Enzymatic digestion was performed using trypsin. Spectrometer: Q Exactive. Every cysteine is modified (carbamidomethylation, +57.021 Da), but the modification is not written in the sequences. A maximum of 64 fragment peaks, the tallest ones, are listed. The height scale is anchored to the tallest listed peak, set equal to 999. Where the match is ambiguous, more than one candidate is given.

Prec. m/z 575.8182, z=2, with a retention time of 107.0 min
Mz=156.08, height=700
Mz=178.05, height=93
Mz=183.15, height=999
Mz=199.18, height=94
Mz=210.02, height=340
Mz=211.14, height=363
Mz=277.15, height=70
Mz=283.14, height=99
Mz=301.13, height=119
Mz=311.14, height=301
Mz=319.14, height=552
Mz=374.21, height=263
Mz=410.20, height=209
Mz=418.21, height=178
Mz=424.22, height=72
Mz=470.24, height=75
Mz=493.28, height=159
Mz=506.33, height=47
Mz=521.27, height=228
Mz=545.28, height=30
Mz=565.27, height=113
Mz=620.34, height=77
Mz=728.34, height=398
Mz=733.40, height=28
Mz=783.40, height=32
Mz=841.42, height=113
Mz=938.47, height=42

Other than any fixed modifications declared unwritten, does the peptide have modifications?
Nope.

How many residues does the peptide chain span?
Residues: 9.

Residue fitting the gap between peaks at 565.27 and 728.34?
The match is tyrosine (Y): gap 163.07, residue mass 163.06.

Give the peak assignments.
{"y1 +H": 156.08, "y2 +Y": 319.14, "y3 +V": 418.21, "y4 +F": 565.27, "y4²⁺": 283.14, "y5 +Y": 728.34, "y6 +I": 841.42, "y7 +P": 938.47, "y2-H2O": 301.13, "PIY internal": 374.21, "YFV internal": 410.20, "IYF internal": 424.22, "PIYF internal": 521.27, "PIYFV internal": 620.34, "PIYFVY internal": 783.40}

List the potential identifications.
VLPIYFVYH
Confidence: 99%

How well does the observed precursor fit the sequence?
A theoretical m/z of 575.8184 puts the error at -0.4 ppm.

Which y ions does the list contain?
y1, y2, y3, y4, y5, y6 and y7.